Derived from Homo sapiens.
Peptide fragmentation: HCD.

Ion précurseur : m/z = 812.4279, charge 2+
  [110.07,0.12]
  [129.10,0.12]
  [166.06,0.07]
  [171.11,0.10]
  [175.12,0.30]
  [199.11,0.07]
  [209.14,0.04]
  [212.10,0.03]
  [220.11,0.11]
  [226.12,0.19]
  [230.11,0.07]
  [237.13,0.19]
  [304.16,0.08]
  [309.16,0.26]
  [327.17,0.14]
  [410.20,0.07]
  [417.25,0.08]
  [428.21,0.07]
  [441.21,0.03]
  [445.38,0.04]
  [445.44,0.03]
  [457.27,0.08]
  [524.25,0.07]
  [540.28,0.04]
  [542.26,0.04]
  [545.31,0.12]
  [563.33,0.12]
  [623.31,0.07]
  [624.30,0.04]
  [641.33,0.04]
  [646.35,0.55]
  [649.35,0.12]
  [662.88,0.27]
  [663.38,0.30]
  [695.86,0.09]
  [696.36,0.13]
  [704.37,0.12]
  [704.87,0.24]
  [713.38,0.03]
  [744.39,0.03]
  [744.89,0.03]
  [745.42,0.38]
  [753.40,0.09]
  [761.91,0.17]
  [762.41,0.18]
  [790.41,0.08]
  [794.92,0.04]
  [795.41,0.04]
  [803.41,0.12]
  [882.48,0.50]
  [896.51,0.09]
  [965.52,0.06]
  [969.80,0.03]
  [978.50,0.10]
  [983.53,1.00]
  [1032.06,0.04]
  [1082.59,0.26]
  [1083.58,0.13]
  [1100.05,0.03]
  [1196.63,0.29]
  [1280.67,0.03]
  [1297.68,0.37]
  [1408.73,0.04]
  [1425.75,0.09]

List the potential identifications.
TPQTNVTHVTQLER, probability 99%

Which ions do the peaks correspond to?
110.07 -> immonium H; 171.11 -> a2; 175.12 -> y1; 199.11 -> b2; 209.14 -> int HV-CO; 212.10 -> int QT-H2O; 226.12 -> int PQ; 230.11 -> int QT; 237.13 -> int HV; 304.16 -> y2; 309.16 -> b3-H2O; 327.17 -> b3; 410.20 -> b4-H2O; 417.25 -> y3; 428.21 -> b4; 441.21 -> int PQTN; 524.25 -> b5-H2O; 540.28 -> b10++; 542.26 -> b5; 545.31 -> y4; 623.31 -> b6-H2O; 624.30 -> b6-NH3; 641.33 -> b6; 646.35 -> y5; 704.37 -> y12-H2O++; 704.87 -> y12-NH3++; 713.38 -> y12++; 745.42 -> y6; 753.40 -> y13-NH3++; 761.91 -> y13++; 762.41 -> y13++ isotope; 803.41 -> precursor-H2O++; 882.48 -> y7; 965.52 -> y8-H2O; 978.50 -> b9; 983.53 -> y8; 1082.59 -> y9; 1196.63 -> y10; 1297.68 -> y11; 1425.75 -> y12